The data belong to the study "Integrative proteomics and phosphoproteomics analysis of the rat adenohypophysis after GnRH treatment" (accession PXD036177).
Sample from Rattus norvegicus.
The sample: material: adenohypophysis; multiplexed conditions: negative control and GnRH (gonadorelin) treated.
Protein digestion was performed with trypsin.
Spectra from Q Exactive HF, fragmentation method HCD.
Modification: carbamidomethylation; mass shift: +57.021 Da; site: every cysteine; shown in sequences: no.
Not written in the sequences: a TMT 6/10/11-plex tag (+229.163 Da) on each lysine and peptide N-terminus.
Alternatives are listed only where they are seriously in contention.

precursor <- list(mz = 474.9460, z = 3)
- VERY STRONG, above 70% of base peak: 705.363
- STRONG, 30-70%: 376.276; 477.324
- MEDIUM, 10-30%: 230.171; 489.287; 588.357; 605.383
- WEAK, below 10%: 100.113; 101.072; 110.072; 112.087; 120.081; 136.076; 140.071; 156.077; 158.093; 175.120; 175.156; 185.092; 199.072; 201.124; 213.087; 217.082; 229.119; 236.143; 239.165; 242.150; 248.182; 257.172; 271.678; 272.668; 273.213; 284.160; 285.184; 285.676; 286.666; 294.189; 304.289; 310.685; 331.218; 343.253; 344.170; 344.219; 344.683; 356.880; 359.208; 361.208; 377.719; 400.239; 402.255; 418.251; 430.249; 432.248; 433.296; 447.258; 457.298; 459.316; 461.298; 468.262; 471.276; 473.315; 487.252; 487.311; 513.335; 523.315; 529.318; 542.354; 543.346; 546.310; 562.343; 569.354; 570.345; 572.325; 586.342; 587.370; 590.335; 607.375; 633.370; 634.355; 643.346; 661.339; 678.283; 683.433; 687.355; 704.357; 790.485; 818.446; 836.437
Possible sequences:
1. TSATDLQTK (confidence 0.99)
Calculated monoisotopic mass: 1421.8132 Da
Share of listed intensity explained: 70%
Organism: Rattus norvegicus
Residues whose order the peaks leave open: none
Ions assigned:
376.276 y1
477.324 y2
239.165 y2++
605.383 y3
331.218 b1
418.251 b2
489.287 b3
590.335 b4
705.363 b5
818.446 b6
459.316 y2-H2O
587.370 y3-H2O
588.357 y3-NH3
294.189 y3-H2O++
400.239 b2-H2O
471.276 b3-H2O
572.325 b4-H2O
687.355 b5-H2O
562.343 a4
199.072 internal TD-H2O
201.124 internal DL-CO
217.082 internal TD
229.119 internal DL
242.150 internal LQ
101.072 imm. Q
230.171 intact tag